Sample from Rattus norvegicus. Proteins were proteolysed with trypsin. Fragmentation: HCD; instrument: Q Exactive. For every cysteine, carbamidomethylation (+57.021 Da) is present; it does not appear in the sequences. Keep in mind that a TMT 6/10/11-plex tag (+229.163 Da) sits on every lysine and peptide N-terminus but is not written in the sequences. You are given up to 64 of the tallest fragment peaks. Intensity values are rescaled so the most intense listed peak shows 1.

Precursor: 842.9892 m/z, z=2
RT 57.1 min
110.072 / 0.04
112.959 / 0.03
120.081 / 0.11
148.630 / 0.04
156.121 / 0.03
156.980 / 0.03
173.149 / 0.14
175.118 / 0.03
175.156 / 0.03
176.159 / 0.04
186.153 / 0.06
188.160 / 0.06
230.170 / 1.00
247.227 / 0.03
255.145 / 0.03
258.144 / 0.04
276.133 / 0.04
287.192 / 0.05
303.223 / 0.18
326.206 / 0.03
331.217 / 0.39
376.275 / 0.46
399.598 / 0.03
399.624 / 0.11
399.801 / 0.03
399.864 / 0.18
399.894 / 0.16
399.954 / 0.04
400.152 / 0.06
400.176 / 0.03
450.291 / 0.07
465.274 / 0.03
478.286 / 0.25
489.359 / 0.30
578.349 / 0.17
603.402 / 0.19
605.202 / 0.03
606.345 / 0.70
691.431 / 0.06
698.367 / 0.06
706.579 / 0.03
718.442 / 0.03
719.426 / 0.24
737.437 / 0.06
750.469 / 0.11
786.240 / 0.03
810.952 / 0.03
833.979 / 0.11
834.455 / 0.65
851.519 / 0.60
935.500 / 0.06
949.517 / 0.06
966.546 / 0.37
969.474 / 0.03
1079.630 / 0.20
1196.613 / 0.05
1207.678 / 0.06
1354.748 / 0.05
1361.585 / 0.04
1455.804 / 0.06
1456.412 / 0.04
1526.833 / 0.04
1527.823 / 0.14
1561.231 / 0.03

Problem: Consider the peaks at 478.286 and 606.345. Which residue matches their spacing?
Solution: Taking the difference yields 128.059, in agreement with glutamine (Q), residue mass 128.059.

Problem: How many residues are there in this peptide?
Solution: The peptide has 10 residues.

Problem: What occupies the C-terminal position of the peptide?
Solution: That is lysine (K).

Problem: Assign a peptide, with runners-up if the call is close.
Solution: TFQIN[Deamidated]TFNLK (0.99)

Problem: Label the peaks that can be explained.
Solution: y1 (376.275) | y2 (489.359) | y3 (603.402) | y4 (750.469) | y5 (851.519) | y6 (966.546) | y7 (1079.630) | y8 (1207.678) | y9 (1354.748) | b1 (331.217) | b2 (478.286) | b3 (606.345) | b4 (719.426) | b5 (834.455) | b6 (935.500) | b8 (1196.613) | y6-17 (949.517) | a1 (303.223) | a2 (450.291) | a3 (578.349) | a4 (691.431) | prec-18^2 (833.979) | internal FQ (276.133) | immonium F (120.081) | whole tag (230.170)

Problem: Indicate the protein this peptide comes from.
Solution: Lysosome-associated membrane glycoprotein 2 (Lamp2, P17046), residues 343 to 352.